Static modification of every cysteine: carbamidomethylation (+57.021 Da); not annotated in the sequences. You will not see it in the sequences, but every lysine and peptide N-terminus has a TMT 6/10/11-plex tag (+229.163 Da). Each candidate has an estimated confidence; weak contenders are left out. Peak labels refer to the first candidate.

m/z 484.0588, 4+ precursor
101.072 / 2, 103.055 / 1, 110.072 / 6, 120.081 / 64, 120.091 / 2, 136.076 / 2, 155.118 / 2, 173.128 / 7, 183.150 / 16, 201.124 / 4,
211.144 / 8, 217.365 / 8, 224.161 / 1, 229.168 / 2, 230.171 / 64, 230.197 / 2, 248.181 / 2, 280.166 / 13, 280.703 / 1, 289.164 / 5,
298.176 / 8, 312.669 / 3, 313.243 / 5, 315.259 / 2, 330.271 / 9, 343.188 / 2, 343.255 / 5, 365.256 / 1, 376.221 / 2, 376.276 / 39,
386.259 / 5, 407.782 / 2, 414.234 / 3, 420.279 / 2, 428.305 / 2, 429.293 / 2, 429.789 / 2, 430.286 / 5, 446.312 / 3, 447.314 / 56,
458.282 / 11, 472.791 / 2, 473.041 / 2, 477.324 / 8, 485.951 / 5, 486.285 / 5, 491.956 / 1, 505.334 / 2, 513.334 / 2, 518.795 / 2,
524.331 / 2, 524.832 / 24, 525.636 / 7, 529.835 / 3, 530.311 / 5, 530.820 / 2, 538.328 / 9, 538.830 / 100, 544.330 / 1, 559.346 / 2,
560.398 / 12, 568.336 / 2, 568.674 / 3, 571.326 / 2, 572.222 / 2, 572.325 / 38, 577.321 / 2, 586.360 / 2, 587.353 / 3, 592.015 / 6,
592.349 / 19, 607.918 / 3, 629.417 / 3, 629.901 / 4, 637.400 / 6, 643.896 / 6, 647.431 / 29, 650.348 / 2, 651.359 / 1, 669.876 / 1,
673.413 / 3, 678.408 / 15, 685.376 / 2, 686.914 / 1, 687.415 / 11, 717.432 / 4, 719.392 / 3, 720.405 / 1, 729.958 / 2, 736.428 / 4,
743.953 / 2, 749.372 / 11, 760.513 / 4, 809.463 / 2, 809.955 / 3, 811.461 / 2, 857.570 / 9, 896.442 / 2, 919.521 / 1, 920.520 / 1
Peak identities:
- 376.276: y1
- 447.314: y2
- 224.161: y2^2
- 560.398: y3
- 280.703: y3^2
- 647.431: y4
- 760.513: y5
- 857.570: y6
- 607.918: y7^2
- 343.255: b1
- 458.282: b2
- 572.325: b3
- 719.392: b4
- 538.830: b5^2
- 587.353: b6^2
- 643.896: b7^2
- 687.415: b8^2
- 743.953: b9^2
- 629.417: y4-H2O
- 420.279: y6-H2O^2
- 729.958: y9-NH3^2
- 530.311: b5-NH3^2
- 678.408: b8-H2O^2
- 315.259: a1
- 430.286: a2
- 544.330: a3
- 173.128: LS-CO internal
- 183.150: PL-CO internal
- 201.124: LS internal
- 211.144: PL internal
- 280.166: PLS-H2O internal
- 298.176: PLS internal
- 505.334: FK internal
- 120.081: Imm-F
- 230.171: tag ion
Best hit: IDNFKPLSLAK (firm, 99%)
PTMs: only the fixed ones; Formula: C82[13C]12H156N17[15N]3O22; Calculated mass: 1932.2017 Da; Mass error: +2.3 ppm; Cleavages seen: 10 of 10; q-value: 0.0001; Species: Rattus norvegicus; Precursor neutral mass: 1932.206 Da; Residues the ladder does not order: none

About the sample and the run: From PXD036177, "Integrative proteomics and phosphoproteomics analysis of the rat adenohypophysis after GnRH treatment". The sample originates from Rattus norvegicus. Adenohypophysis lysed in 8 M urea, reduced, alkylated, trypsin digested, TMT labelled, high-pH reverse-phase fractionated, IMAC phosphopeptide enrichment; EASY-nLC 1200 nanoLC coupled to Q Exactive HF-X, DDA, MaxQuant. Sample conditions: material: adenohypophysis; multiplexed conditions: negative control and GnRH (gonadorelin) treated. Enzyme used for proteolysis: trypsin. MS/MS fragmentation: HCD.